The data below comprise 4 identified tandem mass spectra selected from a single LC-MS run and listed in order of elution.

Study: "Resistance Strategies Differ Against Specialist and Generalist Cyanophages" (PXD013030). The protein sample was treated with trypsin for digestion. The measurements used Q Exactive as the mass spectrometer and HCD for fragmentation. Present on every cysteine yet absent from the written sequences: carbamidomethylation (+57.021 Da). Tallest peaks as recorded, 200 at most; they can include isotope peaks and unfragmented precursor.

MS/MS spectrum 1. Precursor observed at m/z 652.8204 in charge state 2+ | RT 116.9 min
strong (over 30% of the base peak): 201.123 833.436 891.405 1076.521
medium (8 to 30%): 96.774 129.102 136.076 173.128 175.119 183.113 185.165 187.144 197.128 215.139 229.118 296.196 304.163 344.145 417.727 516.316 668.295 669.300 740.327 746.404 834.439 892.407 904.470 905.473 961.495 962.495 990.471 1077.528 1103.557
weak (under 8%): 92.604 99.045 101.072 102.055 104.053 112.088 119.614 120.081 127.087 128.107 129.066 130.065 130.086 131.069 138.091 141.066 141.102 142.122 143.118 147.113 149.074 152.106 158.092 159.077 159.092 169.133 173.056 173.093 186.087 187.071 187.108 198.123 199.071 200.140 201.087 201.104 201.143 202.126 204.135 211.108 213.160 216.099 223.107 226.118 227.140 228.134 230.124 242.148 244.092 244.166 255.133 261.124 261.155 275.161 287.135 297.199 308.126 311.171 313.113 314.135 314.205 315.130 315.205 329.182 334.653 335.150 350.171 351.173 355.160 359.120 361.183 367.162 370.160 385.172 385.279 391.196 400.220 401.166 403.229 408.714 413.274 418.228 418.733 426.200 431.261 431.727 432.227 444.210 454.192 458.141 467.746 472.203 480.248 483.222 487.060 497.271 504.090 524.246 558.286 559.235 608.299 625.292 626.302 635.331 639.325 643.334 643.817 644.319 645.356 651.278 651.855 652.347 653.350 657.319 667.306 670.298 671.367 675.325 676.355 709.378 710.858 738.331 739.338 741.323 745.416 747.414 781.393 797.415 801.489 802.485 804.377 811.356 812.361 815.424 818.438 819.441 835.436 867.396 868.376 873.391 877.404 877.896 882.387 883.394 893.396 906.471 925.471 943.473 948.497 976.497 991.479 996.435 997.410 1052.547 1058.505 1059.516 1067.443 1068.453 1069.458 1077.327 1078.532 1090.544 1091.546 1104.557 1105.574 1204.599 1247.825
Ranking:
#1 DLDGASTELVER (prob. 99%)
Molecular formula: C53H89N15O23
Precursor neutral mass: 1303.626 Da
Fragment assignments:
| m/z | ion |
|---|---|
| 101.07 | internal GA-CO |
| 102.06 | imm E |
| 112.09 | imm R-NH3 |
| 129.07 | internal GA |
| 141.07 | internal AS-H2O |
| 158.09 | y1-NH3+ |
| 159.08 | internal AS |
| 173.06 | internal DG |
| 175.12 | y1+ |
| 185.17 | internal LV-CO |
| 201.12 | a2+ |
| 202.13 | a2+ isotope |
| 211.11 | b2-H2O+ |
| 213.16 | internal LV |
| 216.10 | internal GAS |
| 229.12 | b2+ |
| 230.12 | b2+ isotope |
| 244.09 | internal DGA |
| 287.14 | y2-NH3+ |
| 304.16 | y2+ |
| 344.15 | b3+ |
| 401.17 | b4+ |
| 403.23 | y3+ |
| 444.21 | a5+ |
| 454.19 | b5-H2O+ |
| 472.20 | b5+ |
| 516.32 | y4+ |
| 559.24 | b6+ |
| 643.82 | prec-H2O++ |
| 644.32 | prec-H2O++ isotope |
| 645.36 | y5+ |
| 746.40 | y6+ |
| 815.42 | y7-H2O+ |
| 833.44 | y7+ |
| 834.44 | y7+ isotope |
| 835.44 | y7+ 2nd isotope |
| 904.47 | y8+ |
| 961.50 | y9+ |
| 962.50 | y9+ isotope |
| 1058.51 | y10-H2O+ |
| 1059.52 | y10-H2O+ isotope |
| 1076.52 | y10+ |
| 1077.53 | y10+ isotope |
| 1078.53 | y10+ 2nd isotope |

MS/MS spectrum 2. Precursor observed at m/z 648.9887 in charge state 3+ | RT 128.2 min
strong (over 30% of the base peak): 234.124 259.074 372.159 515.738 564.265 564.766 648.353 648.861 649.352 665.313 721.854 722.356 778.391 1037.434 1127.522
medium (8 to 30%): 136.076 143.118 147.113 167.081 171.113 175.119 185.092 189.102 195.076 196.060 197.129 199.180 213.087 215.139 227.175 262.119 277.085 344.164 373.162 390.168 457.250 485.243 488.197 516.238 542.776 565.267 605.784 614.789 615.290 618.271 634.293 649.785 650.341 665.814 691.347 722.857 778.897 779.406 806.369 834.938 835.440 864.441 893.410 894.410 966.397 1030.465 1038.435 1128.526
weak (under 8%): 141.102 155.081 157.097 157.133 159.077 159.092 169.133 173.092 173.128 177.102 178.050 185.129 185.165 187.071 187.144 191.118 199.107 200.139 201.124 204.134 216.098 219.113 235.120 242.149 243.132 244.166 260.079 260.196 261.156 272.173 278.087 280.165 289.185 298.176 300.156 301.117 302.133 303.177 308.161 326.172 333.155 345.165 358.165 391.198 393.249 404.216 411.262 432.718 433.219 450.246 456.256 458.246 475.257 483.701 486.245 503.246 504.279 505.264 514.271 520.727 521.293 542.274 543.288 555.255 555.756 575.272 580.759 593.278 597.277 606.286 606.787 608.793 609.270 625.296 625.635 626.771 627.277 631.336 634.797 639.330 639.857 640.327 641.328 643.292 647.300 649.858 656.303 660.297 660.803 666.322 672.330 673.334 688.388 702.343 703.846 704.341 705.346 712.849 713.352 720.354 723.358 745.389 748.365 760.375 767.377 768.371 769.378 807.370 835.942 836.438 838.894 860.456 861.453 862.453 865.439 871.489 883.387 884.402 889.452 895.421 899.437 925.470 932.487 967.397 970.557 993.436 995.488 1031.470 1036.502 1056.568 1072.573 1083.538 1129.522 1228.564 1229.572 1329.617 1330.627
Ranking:
#1 EM(ox)LIITTPHDQEAFQR (prob. 99%)
Molecular formula: C84H133N23O28S
Precursor neutral mass: 1943.944 Da
Fragment assignments:
| m/z | ion |
|---|---|
| 171.11 | internal TP-CO |
| 175.12 | y1+ |
| 187.14 | internal IT-CO |
| 191.12 | internal AF-CO |
| 197.13 | internal IT-H2O |
| 199.11 | internal TP |
| 199.18 | internal LI-CO |
| 213.09 | b2-CH4SO+ |
| 215.14 | internal IT |
| 219.11 | internal AF |
| 227.18 | internal LI |
| 235.12 | internal PH |
| 259.07 | b2-H2O+ |
| 260.08 | b2-H2O+ isotope |
| 277.09 | b2+ |
| 278.09 | b2+ isotope |
| 300.16 | internal TTP |
| 303.18 | y2+ |
| 326.17 | b3-CH4SO+ |
| 372.16 | b3-H2O+ |
| 373.16 | b3-H2O+ isotope |
| 390.17 | b3+ |
| 450.25 | y3+ |
| 485.24 | b4-H2O+ |
| 486.25 | b4-H2O+ isotope |
| 515.74 | y8++ |
| 516.24 | y8++ isotope |
| 555.26 | y9-H2O++ |
| 555.76 | y9-NH3++ |
| 564.27 | y9++ |
| 564.77 | y9++ isotope |
| 565.27 | y9++ 2nd isotope |
| 605.78 | y10-H2O++ |
| 606.29 | y10-H2O++ isotope |
| 606.79 | y10-H2O++ 2nd isotope |
| 614.79 | y10++ |
| 615.29 | y10++ isotope |
| 656.30 | y11-H2O++ |
| 665.31 | y11++ |
| 665.81 | y11++ isotope |
| 721.85 | y12++ |
| 722.36 | y12++ isotope |
| 722.86 | y12++ 2nd isotope |
| 723.36 | y12++ 3rd isotope |
| 748.37 | b13++ |
| 760.38 | y6-H2O+ |
| 778.39 | y6+ |
| 834.94 | y14++ |
| 835.44 | y14++ isotope |
| 835.94 | y14++ 2nd isotope |
| 836.44 | y14++ 3rd isotope |
| 893.41 | y7+ |
| 894.41 | y7+ isotope |
| 895.42 | y7+ 2nd isotope |
| 1030.47 | y8+ |
| 1031.47 | y8+ isotope |
| 1127.52 | y9+ |
| 1128.53 | y9+ isotope |
| 1129.52 | y9+ 2nd isotope |
| 1228.56 | y10+ |
| 1229.57 | y10+ isotope |
| 1329.62 | y11+ |
| 1330.63 | y11+ isotope |

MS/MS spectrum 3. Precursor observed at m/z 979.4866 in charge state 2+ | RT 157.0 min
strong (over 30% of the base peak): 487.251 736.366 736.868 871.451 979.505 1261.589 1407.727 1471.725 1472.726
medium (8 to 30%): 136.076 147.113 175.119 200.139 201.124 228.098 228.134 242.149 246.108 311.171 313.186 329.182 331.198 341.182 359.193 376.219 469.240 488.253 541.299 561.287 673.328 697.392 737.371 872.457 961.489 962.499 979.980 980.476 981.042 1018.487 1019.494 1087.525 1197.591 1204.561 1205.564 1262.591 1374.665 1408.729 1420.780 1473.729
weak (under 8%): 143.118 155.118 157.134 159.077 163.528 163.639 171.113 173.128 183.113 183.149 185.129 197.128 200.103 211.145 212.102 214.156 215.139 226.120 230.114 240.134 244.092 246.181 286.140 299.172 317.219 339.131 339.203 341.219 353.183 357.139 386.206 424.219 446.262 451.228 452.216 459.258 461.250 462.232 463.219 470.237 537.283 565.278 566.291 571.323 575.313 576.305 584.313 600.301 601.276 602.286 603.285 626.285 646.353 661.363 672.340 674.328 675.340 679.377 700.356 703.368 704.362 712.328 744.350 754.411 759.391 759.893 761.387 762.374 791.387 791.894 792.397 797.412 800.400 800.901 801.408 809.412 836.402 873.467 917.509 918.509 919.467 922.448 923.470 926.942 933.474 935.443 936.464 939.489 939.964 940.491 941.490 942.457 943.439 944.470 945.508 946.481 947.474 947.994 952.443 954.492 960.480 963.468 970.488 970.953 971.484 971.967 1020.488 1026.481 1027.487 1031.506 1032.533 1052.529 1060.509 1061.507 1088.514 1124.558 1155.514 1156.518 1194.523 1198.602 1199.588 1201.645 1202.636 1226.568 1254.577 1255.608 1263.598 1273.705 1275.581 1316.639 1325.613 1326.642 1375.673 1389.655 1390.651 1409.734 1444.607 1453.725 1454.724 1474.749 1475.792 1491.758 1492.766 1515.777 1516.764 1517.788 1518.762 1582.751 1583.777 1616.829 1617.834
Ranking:
#1 TGSLQPIGWM(ox)PNVDEAVK (prob. 99%)
Molecular formula: C86H136N22O28S
Precursor neutral mass: 1956.959 Da
Fragment assignments:
| m/z | ion |
|---|---|
| 143.12 | internal IG-CO |
| 147.11 | y1+ |
| 159.08 | b2+ |
| 171.11 | internal IG |
| 173.13 | internal SL-CO |
| 183.11 | internal SL-H2O |
| 183.15 | internal PI-CO |
| 201.12 | internal SL |
| 211.15 | internal PI |
| 212.10 | internal PN |
| 214.16 | internal LQ-CO |
| 226.12 | internal QP |
| 228.10 | b3-H2O+ |
| 242.15 | internal LQ |
| 246.11 | b3+ |
| 246.18 | y2+ |
| 311.17 | internal PNV |
| 317.22 | y3+ |
| 329.18 | internal SLQ |
| 331.20 | a4+ |
| 339.20 | internal LQP |
| 341.18 | b4-H2O+ |
| 359.19 | b4+ |
| 386.21 | internal GSLQ |
| 446.26 | y4+ |
| 459.26 | a5+ |
| 469.24 | b5-H2O+ |
| 487.25 | b5+ |
| 488.25 | b5+ isotope |
| 561.29 | y5+ |
| 566.29 | b6-H2O+ |
| 679.38 | b7-H2O+ |
| 697.39 | b7+ |
| 736.37 | y13++ |
| 736.87 | y13++ isotope |
| 737.37 | y13++ 2nd isotope |
| 754.41 | b8+ |
| 791.39 | y14-H2O++ |
| 791.89 | y14-H2O++ isotope |
| 792.40 | y14-H2O++ 2nd isotope |
| 800.40 | y14++ |
| 800.90 | y14++ isotope |
| 801.41 | y14++ 2nd isotope |
| 871.45 | y8+ |
| 872.46 | y8+ isotope |
| 873.47 | y8+ 2nd isotope |
| 923.47 | b9-NH3+ |
| 940.49 | b9+ |
| 941.49 | b9+ isotope |
| 954.49 | y9-CH4SO+ |
| 970.49 | prec-H2O++ |
| 1018.49 | y9+ |
| 1019.49 | y9+ isotope |
| 1020.49 | y9+ 2nd isotope |
| 1087.53 | b10+ |
| 1197.59 | y11-CH4SO+ |
| 1198.60 | y11-CH4SO+ isotope |
| 1204.56 | y10+ |
| 1205.56 | y10+ isotope |
| 1261.59 | y11+ |
| 1262.59 | y11+ isotope |
| 1263.60 | y11+ 2nd isotope |
| 1374.67 | y12+ |
| 1375.67 | y12+ isotope |
| 1407.73 | y13-CH4SO+ |
| 1408.73 | y13-CH4SO+ isotope |
| 1409.73 | y13-CH4SO+ 2nd isotope |
| 1453.73 | y13-H2O+ |
| 1454.72 | y13-H2O+ isotope |
| 1471.73 | y13+ |
| 1472.73 | y13+ isotope |
| 1473.73 | y13+ 2nd isotope |
| 1582.75 | y14-NH3+ |

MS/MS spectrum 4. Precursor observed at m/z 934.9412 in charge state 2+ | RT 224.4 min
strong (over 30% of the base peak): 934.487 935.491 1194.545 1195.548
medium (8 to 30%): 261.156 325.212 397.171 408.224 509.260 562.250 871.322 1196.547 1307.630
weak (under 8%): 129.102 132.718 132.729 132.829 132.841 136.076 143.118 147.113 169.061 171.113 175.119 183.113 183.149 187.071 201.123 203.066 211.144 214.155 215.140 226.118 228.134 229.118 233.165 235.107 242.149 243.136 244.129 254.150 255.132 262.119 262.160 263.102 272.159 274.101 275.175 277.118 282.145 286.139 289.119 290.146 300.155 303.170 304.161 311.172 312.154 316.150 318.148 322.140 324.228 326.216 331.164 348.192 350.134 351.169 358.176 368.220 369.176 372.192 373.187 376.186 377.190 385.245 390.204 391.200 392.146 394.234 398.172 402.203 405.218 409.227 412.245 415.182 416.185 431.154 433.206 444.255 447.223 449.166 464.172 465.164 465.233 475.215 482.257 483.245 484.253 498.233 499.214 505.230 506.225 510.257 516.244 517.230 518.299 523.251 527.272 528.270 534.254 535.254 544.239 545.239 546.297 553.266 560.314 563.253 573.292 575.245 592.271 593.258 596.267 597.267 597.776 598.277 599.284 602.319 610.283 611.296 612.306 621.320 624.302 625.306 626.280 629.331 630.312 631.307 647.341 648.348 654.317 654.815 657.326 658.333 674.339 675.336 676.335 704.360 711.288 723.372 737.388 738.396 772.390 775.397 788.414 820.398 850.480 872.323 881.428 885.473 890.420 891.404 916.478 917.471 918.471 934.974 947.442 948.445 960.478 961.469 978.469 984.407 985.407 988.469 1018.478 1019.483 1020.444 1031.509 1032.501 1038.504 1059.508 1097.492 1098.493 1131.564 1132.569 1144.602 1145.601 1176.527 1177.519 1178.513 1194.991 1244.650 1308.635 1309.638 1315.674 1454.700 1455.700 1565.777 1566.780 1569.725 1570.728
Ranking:
#1 EGIDFLPLICDYEER (prob. 99%)
Molecular formula: C83H125N19O28S
Precursor neutral mass: 1867.868 Da
Fragment assignments:
| m/z | ion |
|---|---|
| 136.08 | imm Y |
| 143.12 | internal GI-CO |
| 169.06 | b2-H2O+ |
| 171.11 | internal GI |
| 175.12 | y1+ |
| 183.15 | internal LP-CO |
| 187.07 | b2+ |
| 201.12 | internal ID-CO |
| 211.14 | internal LP |
| 229.12 | internal ID |
| 235.11 | internal DF-CO |
| 263.10 | internal DF |
| 272.16 | a3+ |
| 282.15 | b3-H2O+ |
| 286.14 | internal GID |
| 300.16 | b3+ |
| 304.16 | y2+ |
| 324.23 | internal LPL |
| 376.19 | internal IDF |
| 377.19 | internal IDF isotope |
| 397.17 | b4-H2O+ |
| 398.17 | b4-H2O+ isotope |
| 415.18 | b4+ |
| 416.19 | b4+ isotope |
| 433.21 | y3+ |
| 534.25 | a5+ |
| 535.25 | a5+ isotope |
| 544.24 | b5-H2O+ |
| 545.24 | b5-H2O+ isotope |
| 562.25 | b5+ |
| 563.25 | b5+ isotope |
| 596.27 | y4+ |
| 597.27 | y4+ isotope |
| 597.78 | y9++ |
| 598.28 | y9++ isotope |
| 599.28 | internal PLICD |
| 647.34 | a6+ |
| 648.35 | a6+ isotope |
| 654.32 | y10++ |
| 654.82 | y10++ isotope |
| 657.33 | b6-H2O+ |
| 658.33 | b6-H2O+ isotope |
| 675.34 | b6+ |
| 676.34 | b6+ isotope |
| 711.29 | y5+ |
| 772.39 | b7+ |
| 871.32 | y6+ |
| 872.32 | y6+ isotope |
| 885.47 | b8+ |
| 984.41 | y7+ |
| 985.41 | y7+ isotope |
| 1097.49 | y8+ |
| 1098.49 | y8+ isotope |
| 1176.53 | y9-H2O+ |
| 1177.52 | y9-NH3+ |
| 1178.51 | y9-NH3+ isotope |
| 1194.55 | y9+ |
| 1195.55 | y9+ isotope |
| 1196.55 | y9+ 2nd isotope |
| 1307.63 | y10+ |
| 1308.64 | y10+ isotope |
| 1309.64 | y10+ 2nd isotope |
| 1454.70 | y11+ |
| 1455.70 | y11+ isotope |
| 1569.73 | y12+ |
| 1570.73 | y12+ isotope |